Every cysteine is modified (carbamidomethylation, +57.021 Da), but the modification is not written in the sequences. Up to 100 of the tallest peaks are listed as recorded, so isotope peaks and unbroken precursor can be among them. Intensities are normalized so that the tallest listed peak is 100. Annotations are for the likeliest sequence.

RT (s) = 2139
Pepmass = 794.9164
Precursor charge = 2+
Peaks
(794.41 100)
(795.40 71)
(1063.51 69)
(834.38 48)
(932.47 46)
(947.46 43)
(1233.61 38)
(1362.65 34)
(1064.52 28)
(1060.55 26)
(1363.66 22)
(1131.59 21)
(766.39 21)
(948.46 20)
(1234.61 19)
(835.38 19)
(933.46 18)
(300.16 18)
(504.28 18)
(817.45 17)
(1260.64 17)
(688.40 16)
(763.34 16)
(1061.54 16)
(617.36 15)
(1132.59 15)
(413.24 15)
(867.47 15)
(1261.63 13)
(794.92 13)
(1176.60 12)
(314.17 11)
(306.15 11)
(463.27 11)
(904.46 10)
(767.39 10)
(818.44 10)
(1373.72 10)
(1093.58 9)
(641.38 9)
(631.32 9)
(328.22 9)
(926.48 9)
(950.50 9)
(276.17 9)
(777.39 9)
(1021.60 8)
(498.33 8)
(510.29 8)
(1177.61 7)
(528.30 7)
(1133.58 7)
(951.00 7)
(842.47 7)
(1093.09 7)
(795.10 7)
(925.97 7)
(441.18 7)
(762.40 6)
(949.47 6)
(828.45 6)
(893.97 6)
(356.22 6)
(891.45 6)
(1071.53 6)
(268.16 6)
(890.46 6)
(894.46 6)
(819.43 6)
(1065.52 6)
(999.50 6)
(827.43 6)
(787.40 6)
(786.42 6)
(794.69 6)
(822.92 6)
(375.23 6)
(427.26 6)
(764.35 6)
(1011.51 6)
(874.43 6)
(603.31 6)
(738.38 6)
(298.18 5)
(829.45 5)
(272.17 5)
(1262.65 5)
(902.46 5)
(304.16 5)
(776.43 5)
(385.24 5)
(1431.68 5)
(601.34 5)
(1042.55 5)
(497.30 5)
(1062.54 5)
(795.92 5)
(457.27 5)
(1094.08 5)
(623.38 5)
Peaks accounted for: y(2) +TR at 276.17; y(3) +V at 375.23; y(4) +E at 504.28; y(5) +I at 617.36; y(6) +A at 688.40; y(7) +E at 817.45; y(8) +D at 932.47; y(9) +M at 1063.51; y(10) +L at 1176.60; y(11) +G at 1233.61; y(12) +E at 1362.65; y(13)++ +L at 738.38; b(3) +LLE at 356.22; b(4) +G at 413.24; a(3) at 328.22; a(4) at 385.24; precursor-NH3++ at 786.42; precursor++ at 794.92; LEG internal at 300.16; EAI internal at 314.17; y(8) 13C at 933.46; y(9) 13C at 1064.52; y(9) 13C2 at 1065.52; y(10) 13C at 1177.61; y(11) 13C at 1234.61; y(12) 13C at 1363.66
Interpretation: LLEGLMDEAIEVTR (firm, 99%)
Mods: none
Precursor mass error: +0.3 ppm
Bonds covered: 12 of 13
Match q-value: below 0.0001
Protein match: Fis family transcriptional regulator (BHS09_19780, A0AAE6G120)
Taxon: Myxococcus xanthus

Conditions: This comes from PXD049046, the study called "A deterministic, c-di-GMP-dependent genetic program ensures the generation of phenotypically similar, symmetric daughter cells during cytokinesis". The sample comes from Myxococcus xanthus. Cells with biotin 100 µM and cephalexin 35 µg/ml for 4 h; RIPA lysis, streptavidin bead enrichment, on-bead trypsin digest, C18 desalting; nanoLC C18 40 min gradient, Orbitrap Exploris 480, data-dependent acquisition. The sample: material: cells; treatment: biotin 100 µM and cephalexin 35 µg/ml; time: 4 h; medium: 1% CTT liquid medium; extract: streptavidin enrichment of biotinylated proteins, on-bead tryptic digest. Cleaved with trypsin. Setup: Orbitrap Exploris 480, HCD.